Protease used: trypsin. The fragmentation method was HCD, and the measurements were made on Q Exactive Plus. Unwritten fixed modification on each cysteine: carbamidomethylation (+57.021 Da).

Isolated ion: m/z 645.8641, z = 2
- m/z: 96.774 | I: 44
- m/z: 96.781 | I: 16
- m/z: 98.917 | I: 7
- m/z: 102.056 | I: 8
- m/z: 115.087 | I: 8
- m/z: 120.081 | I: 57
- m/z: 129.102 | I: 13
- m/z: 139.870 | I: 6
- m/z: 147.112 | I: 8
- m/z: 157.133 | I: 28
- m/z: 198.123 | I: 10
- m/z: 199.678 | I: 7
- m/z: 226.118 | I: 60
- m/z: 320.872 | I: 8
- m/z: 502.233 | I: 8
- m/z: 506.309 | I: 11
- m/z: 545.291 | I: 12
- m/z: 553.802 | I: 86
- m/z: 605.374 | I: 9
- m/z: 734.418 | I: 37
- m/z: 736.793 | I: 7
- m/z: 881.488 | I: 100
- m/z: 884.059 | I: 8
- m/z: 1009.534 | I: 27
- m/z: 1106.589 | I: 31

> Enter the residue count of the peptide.
11 residues.

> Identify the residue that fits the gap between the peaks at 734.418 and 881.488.
The residue mass of phenylalanine (F) is 147.068, which matches the gap of 147.070.

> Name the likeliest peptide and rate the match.
LAPQFEVALFR - near certain, 99%

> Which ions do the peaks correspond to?
ion	m/z
y4+	506.309
y5+ +V	605.374
y6+ +E	734.418
y7+ +F	881.488
y8+ +Q	1009.534
y9+ +P	1106.589
y9++	553.802
y9-NH3++	545.291
a2+	157.133
int PQ-CO	198.123
int PQ	226.118
imm. E	102.056
imm. F	120.081

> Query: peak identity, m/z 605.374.
The ion observed at m/z 605.374 is y5+. It represents the last 5 residues (VALFR), charge 1+.

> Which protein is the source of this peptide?
Signal transduction histidine-protein kinase/phosphatase DegS (degS, P13799, Bacillus subtilis), residues 286 to 296.

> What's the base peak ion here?
At m/z 881.488: y7+, corresponding to the last 7 residues (FEVALFR), charge 1+.

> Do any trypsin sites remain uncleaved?
Missed sites: 0.